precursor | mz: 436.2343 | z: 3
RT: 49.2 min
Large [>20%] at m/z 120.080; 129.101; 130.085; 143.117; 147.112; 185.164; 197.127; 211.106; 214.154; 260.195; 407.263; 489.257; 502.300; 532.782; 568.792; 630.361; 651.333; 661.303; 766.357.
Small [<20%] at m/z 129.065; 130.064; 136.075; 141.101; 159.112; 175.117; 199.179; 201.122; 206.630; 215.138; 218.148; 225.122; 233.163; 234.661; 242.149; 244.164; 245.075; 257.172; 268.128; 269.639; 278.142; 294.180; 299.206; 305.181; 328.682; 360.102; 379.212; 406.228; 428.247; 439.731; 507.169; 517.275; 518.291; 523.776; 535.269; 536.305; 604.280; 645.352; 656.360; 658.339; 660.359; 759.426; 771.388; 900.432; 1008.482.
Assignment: [Carbamidomethyl]-LKEIDDEFIK (confidence 85%)
PTMs: carbamidomethylation on the N-terminus
Chemical formula: C59H95N13O20
Calculated monoisotopic mass: 1305.6816 Da
Explained intensity: 44%
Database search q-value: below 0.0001
From protein: Atlastin-1 (ATL1, Q8WXF7)
Residues: 286-295
Order not shown by the fragments: none
Assigned peaks: y1 (147.11), y2 (260.20), y3 (407.26), y4 (536.31), y5 (651.33), y6 (766.36), y8 (1008.48), y9++ (568.79), b2 (299.21), b3 (428.25), b5 (656.36), b5++ (328.68), b6 (771.39), b7 (900.43), y1-H2O (129.10), y1-NH3 (130.09), y4-H2O (518.29), b2-H2O++ (141.10), a1 (143.12), internal DDE (360.10), internal DDEF (507.17), imm F (120.08)

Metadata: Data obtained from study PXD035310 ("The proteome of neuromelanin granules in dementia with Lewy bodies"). This one is from Homo sapiens. The proteins had been digested by trypsin. Precursors were fragmented using HCD; instrument: Orbitrap Fusion Lumos.